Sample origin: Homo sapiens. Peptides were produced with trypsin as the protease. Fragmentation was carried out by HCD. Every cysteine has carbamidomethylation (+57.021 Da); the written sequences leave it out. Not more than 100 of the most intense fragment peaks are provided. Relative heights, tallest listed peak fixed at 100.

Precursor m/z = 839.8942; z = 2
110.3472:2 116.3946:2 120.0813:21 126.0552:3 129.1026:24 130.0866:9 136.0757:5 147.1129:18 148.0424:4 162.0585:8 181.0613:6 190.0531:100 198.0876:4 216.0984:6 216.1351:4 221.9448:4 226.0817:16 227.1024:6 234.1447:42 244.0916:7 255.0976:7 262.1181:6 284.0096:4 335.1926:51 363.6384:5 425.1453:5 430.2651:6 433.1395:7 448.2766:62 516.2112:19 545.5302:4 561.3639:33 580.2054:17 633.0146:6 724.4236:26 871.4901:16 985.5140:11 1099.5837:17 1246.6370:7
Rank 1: [Acetyl]-M[Oxidation]ENFNNFYILTSK 99%
PTMs: acetylation on the N-terminus and oxidation on M1 | Precursor mass error: +1.8 ppm | Organism: Homo sapiens | Neutral mass: 1677.774 Da | Residues whose order the peaks leave open: E2-N3
Fragment annotation: 120.08 is imm. F; 129.10 is y1-H2O; 130.09 is y1-NH3; 136.08 is imm. Y; 147.11 is y1; 162.06 is a1; 190.05 is b1; 216.10 is internal-EN-CO; 216.14 is y2-H2O; 226.08 is internal-EN-H2O; 234.14 is y2; 244.09 is internal-EN; 255.10 is b2-CH4SO; 262.12 is internal-NF; 335.19 is y3; 430.27 is y4-H2O; 433.14 is b3; 448.28 is y4; 516.21 is b4-CH4SO; 561.36 is y5; 580.21 is b4; 724.42 is y6; 871.49 is y7; 1099.58 is y9; 1246.64 is y10